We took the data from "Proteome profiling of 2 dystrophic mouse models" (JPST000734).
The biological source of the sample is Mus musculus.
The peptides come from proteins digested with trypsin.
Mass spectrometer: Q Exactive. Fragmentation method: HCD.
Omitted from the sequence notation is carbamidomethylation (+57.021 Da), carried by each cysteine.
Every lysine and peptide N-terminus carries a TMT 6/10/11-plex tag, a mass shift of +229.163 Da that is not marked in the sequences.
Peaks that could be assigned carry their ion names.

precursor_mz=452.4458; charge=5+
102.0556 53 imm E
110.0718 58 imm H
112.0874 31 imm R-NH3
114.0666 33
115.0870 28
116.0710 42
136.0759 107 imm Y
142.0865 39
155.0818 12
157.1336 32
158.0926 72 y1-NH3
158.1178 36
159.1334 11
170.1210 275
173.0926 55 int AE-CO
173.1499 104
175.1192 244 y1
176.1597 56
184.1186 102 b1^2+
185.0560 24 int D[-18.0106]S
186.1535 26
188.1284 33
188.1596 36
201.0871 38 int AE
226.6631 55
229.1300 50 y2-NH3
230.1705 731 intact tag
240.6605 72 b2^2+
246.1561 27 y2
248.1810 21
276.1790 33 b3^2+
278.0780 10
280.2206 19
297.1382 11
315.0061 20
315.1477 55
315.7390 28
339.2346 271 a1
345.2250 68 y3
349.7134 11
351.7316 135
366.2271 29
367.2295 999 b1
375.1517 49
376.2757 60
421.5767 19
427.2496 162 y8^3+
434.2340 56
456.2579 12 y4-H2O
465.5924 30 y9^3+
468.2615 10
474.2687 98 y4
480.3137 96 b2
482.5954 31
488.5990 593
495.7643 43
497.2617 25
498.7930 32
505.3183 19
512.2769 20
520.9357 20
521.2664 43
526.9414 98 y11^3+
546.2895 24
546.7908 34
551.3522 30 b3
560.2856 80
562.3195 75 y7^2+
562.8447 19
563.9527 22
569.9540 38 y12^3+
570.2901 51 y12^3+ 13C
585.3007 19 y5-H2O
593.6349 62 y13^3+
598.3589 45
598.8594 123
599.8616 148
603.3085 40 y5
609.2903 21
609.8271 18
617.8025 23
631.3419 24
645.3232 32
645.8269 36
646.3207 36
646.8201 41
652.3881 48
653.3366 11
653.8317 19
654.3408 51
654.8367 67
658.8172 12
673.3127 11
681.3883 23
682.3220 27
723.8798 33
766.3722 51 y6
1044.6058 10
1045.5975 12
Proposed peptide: HIAED[-18.0106]SDRKYEEVAR
Reliability: 35%
Not ruled out: HIAEDSD[-18.0106]RKYEEVAR, probability 35%; HIAEDS[-18.0106]DRKYEEVAR, probability 15%; HIAE[-18.0106]DSDRKYEEVAR, probability 5%
The doubt is over which residue is modified.
From protein: Tropomyosin beta chain (Tpm2, P58774)
Organism: Mus musculus
Neutral mass: 2257.193 Da